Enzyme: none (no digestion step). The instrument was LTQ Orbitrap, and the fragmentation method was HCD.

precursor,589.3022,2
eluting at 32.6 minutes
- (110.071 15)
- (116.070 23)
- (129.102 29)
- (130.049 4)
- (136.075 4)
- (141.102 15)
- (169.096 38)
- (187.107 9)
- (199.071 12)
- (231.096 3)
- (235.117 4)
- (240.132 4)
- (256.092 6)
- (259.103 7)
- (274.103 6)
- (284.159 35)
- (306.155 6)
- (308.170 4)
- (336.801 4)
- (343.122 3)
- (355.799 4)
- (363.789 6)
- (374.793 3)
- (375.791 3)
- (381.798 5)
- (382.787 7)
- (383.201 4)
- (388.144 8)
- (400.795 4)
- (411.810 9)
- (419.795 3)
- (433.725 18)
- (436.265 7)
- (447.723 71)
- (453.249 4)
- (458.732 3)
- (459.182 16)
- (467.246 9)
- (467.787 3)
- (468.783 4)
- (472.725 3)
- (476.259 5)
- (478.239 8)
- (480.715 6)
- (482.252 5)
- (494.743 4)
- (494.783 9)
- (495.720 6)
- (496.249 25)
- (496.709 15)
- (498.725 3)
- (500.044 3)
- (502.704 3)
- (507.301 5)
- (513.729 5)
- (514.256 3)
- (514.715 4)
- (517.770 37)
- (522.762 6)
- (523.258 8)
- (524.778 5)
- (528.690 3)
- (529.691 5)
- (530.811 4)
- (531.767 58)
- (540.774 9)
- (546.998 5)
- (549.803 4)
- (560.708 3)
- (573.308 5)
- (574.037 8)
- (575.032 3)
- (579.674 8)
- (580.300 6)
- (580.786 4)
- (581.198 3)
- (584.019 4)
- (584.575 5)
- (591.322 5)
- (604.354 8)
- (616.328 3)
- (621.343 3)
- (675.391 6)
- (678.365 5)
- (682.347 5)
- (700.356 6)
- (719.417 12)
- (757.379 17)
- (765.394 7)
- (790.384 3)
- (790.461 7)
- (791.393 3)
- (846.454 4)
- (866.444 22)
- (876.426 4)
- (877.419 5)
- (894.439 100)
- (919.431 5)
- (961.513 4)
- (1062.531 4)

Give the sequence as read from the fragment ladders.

Neutral precursor mass: 1176.590 Da, from m/z 589.3022 at charge 2+.

The y series is read from the C-terminus and starts from water plus a proton (19.018):
y1 116.070: +97.052 = P
y2 187.107: +71.037 = A
y3 284.159: +97.052 = P
y5 478.239: +194.080 = a gap that may be G + H (this step gives no order)
y6 591.322: +113.083 = L/I
y7 719.417: +128.095 = K
y? 961.513: +242.096 = a gap that may be N + Q (this step gives no order)
Delta (MH+ - last y): 216.08 = a gap that may be C + L/I, or D + T, or E + S (this step gives no order)

We read the b series from the N-terminus, starting from a proton (1.007):
b1 130.049: +129.042 = maybe E
b3 274.103: +144.054 = a gap that may be G + S (this step gives no order)
b4 388.144: +114.041 = N
b5 459.182: +71.038 = A
b7 700.356: +241.174 = a gap that may be K + L/I (this step gives no order)
b8 757.379: +57.023 = G
b9 894.439: +137.060 = H
b11 1062.531: +168.092 = a gap that may be A + P (this step gives no order)
Mass difference, last b ion to MH+ minus H2O: 97.06 = P

The complement of y 961.513 lies 87.04 from b 130.049: S
The complement of y 961.513 lies 57.01 from b 274.103: G

Sequence with mass gaps: [gap 129.042]SGNAKLGHPAP. Leu and Ile weigh the same, so both are written L.

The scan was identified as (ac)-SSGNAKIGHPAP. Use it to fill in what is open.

(ac)-S accounts for the 129.042 gap (calc. 129.043).
The whole peptide comes to 1176.589 Da, against 1176.590 measured.

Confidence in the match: confident
Annotated peaks: y1 = 116.070, y2 = 187.107, y3 = 284.159, y5 = 478.239, y6 = 591.322, y7 = 719.417, y10 = 961.513, y11 2+ = 524.778, b1 = 130.049, b3 = 274.103, b4 = 388.144, b5 = 459.182, b7 = 700.356, b8 = 757.379, b9 = 894.439, b9 2+ = 447.723, b10 2+ = 496.249, b11 = 1062.531, b11 2+ = 531.767, y2-H2O = 169.096, b2-H2O = 199.071, b3-H2O = 256.092, b7-H2O = 682.347, b9-H2O = 876.426, b9-NH3 = 877.419, b11-H2O 2+ = 522.762, b11-NH3 2+ = 523.258, a9 = 866.444, p-H2O 2+ = 580.300, p-NH3 2+ = 580.786, internal HP = 235.117, internal SGN = 259.103, internal HPA = 306.155, internal IGH = 308.170, internal KIGH = 436.265, imm(H) = 110.071